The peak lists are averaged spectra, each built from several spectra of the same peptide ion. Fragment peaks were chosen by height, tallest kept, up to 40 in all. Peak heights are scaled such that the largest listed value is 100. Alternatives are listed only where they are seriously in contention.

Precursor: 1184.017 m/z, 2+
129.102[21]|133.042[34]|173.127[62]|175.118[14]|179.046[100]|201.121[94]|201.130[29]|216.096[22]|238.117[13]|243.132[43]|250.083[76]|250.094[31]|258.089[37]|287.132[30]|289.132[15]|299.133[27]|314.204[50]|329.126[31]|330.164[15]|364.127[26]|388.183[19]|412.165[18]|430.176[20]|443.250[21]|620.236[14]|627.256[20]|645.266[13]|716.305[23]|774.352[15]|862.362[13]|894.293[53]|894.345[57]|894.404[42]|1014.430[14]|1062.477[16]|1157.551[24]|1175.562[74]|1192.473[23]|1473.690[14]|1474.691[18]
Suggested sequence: SLLESEDC(+57.02)KLPSNPC(+57.02)ATTNAC(+57.02)
Confidence: high, 99%
PTMs: carbamidomethylation on C8, carbamidomethylation on C15 and carbamidomethylation on C21 | Calculated mass: 2366.0188 Da | Matched intensity: 79% | Cleavages seen: 10 of 20 | Residues the ladder does not order: S1-L2, S5-D7, C8-K9, P11-N13, P14-T18
Fragment annotation:
* 179.046 = y1
* 250.083 = y2
* 364.127 = y3
* 894.345 = y8
* 1192.473 = y11
* 201.121 = b2
* 314.204 = b3
* 443.250 = b4
* 774.352 = b7
* 1062.477 = b9
* 1175.562 = b10
* 1473.690 = b13
* 620.236 = y6-NH3
* 1157.551 = b10-H2O
* 173.127 = a2
* 216.096 = internal TN
* 243.132 = internal LE
* 258.089 = internal PC(+57.02)
* 287.132 = internal TNA
* 289.132 = internal C(+57.02)K
* 299.133 = internal PSN
* 329.126 = internal PC(+57.02)A
* 330.164 = internal LES
* 388.183 = internal ATTN
* 430.176 = internal PC(+57.02)AT
* 627.256 = internal PSNPC(+57.02)A
* 645.266 = internal PC(+57.02)ATTN
* 133.042 = immonium C(cam)
* 1474.691 = b13 M+1

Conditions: Biological source: Homo sapiens. Fragmentation type: HCD.